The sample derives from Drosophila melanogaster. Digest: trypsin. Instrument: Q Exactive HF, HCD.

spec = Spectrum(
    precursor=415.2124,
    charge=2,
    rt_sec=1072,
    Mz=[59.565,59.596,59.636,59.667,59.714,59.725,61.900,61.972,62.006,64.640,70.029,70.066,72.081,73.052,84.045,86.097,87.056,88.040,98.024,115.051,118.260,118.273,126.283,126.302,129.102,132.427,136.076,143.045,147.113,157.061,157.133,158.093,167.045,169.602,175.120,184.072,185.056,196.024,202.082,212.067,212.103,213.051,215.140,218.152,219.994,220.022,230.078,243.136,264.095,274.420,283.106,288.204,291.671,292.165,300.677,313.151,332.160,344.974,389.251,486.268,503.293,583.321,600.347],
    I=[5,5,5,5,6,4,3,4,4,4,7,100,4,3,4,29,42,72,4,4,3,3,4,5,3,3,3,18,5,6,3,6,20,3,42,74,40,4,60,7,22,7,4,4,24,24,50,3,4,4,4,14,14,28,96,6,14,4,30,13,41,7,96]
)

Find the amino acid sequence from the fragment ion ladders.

Neutral precursor mass: 828.410 Da, from m/z 415.2124 at charge 2+.

From the C-terminus, the y series, with water plus one proton (19.018) as its origin:
y1 175.120: +156.102 = R
y2 288.204: +113.084 = L/I
y3 389.251: +101.047 = T
y4 503.293: +114.042 = N
y5 600.347: +97.054 = P
Intact peptide (MH+) less the final y ion: 229.07 = possibly D + N

So far the sequence reads {229.07}PNTLR, with masses in place of the unread parts. Mass does not tell L from I, so L stands for either.

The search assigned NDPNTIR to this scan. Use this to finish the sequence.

ND accounts for the 229.07 gap (calc. 229.070).
The peptide's calculated mass is 828.409 Da.

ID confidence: 99%
Peaks accounted for: 70.066 immonium P, 600.347 y(5), 300.677 y(5)++, 88.040 immonium D, 202.082 a(2), 230.078 b(2), 175.120 y(1), 87.056 a(1), 503.293 y(4), 389.251 y(3), 86.097 immonium L/I, 292.165 y(5)-NH3++, 212.103 int. PN, 288.204 y(2), 291.671 y(5)-H2O++, 486.268 y(4)-NH3, 213.051 b(2)-NH3, 212.067 b(2)-H2O, 583.321 y(5)-NH3, 158.093 y(1)-NH3, 313.151 int. PNT, 215.140 int. TI